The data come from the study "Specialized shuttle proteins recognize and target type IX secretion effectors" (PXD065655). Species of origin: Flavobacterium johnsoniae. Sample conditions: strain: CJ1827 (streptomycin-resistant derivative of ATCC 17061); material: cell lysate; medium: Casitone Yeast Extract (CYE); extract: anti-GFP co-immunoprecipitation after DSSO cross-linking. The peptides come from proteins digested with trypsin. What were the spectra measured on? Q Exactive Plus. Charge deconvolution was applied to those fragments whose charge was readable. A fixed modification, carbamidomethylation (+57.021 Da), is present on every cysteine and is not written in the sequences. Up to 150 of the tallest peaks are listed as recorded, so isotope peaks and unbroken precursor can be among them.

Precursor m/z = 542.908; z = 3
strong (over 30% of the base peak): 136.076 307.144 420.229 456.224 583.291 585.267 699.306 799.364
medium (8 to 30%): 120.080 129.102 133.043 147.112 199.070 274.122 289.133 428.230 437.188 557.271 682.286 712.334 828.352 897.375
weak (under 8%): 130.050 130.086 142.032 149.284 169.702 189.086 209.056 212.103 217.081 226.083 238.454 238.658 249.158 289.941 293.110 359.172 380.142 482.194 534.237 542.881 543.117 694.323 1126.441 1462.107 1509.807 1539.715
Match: PPNFENESEYLCK, probability 99%
Modified residues: only the fixed ones
Molecular formula: C71H103N17O25S
Explained intensity: 88%
Cleavages seen: 9 of 12
Protein match: T9SS type B sorting domain-containing protein (Fjoh_4934, A5FA40)
Measured neutral mass: 1625.702 Da
What each peak is:
y_2 307.14
Imm-Y 136.08
y_4 583.29
b_6 699.31
b_5 585.27
y_6 799.36
b_4 456.22
y_3 420.23
y_5 712.33
b_7 828.35
Imm-F 120.08
Imm-C(cam) 133.04
int(ES-18) 199.07
int(LC) 274.12
a_4 428.23
y_2-18 289.13
b_8-18 897.38
a_5 557.27
b_6-17 682.29
y_1 147.11
y_1-18 129.10
int(YLC) 437.19
int(PN) 212.10
int(SEY) 380.14
y_1-17 130.09
int(ES) 217.08
y_5-18 694.32
int(ES-28) 189.09
int(PNF) 359.17